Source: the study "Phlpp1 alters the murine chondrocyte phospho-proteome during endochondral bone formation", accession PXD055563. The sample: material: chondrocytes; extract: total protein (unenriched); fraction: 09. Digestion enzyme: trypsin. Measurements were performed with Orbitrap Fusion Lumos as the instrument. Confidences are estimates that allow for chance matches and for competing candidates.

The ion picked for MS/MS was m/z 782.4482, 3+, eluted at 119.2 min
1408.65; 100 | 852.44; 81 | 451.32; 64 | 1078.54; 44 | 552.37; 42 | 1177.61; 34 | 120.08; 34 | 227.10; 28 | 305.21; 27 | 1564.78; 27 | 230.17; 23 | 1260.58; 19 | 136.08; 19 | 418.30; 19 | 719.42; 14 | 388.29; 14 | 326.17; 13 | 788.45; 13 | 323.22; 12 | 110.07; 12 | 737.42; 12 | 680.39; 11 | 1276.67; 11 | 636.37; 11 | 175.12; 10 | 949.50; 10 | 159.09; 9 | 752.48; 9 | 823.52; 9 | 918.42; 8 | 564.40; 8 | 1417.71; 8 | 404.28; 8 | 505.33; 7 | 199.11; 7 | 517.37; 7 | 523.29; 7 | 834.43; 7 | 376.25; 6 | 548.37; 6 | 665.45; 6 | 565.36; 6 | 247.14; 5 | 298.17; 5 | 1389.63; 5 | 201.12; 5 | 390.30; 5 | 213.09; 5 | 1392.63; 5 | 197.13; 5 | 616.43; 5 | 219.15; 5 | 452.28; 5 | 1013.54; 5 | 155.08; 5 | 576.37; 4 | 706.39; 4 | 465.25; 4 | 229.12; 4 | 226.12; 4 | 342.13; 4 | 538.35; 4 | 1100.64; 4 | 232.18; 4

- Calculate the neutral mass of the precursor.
  Taking the proton mass 1.00728 off the m/z and then multiplying by 3 gives 2344.323 Da.

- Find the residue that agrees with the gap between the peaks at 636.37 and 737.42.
  The match is threonine (T): gap 101.05, residue mass 101.05.

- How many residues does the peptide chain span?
  16 residues in total.

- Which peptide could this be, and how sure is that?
  [TMTpro]-AM[Oxidation]ITDPEVVFVASLTK[TMTpro]
P(correct): 0.99
Other contenders: -

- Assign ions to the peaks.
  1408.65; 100 unknown | 852.44; 81 b(5) | 451.32; 64 y(1) | 1078.54; 44 b(7) | 552.37; 42 y(2) | 1177.61; 34 b(8) | 120.08; 34 F immonium | 227.10; 28 internal PE | 305.21; 27 whole tag | 1564.78; 27 unknown | 230.17; 23 unknown | 1260.58; 19 unknown | 136.08; 19 unknown | 418.30; 19 unknown | 719.42; 14 unknown | 388.29; 14 unknown | 326.17; 13 internal PEV | 788.45; 13 b(5)-CH4SO | 323.22; 12 unknown | 110.07; 12 unknown | 737.42; 12 b(4) | 680.39; 11 unknown | 1276.67; 11 b(9) | 636.37; 11 b(3) | 175.12; 10 unknown | 949.50; 10 b(6) | 159.09; 9 unknown | 752.48; 9 y(4) | 823.52; 9 y(5) | 918.42; 8 unknown | 564.40; 8 unknown | 1417.71; 8 unknown | 404.28; 8 unknown | 505.33; 7 unknown | 199.11; 7 internal PE-CO | 517.37; 7 unknown | 523.29; 7 b(2) | 834.43; 7 b(5)-H2O | 376.25; 6 b(1) | 548.37; 6 unknown | 665.45; 6 y(3) | 565.36; 6 unknown | 247.14; 5 internal VF | 298.17; 5 unknown | 1389.63; 5 unknown | 201.12; 5 internal SL | 390.30; 5 unknown | 213.09; 5 internal DP | 1392.63; 5 unknown | 197.13; 5 unknown | 616.43; 5 unknown | 219.15; 5 internal VF-CO | 452.28; 5 unknown | 1013.54; 5 unknown | 155.08; 5 unknown | 576.37; 4 unknown | 706.39; 4 unknown | 465.25; 4 unknown | 229.12; 4 internal EV | 226.12; 4 unknown | 342.13; 4 internal DPE | 538.35; 4 unknown | 1100.64; 4 unknown | 232.18; 4 unknown

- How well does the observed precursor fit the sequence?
  With a calculated m/z of 782.4476, the error comes to +0.8 ppm.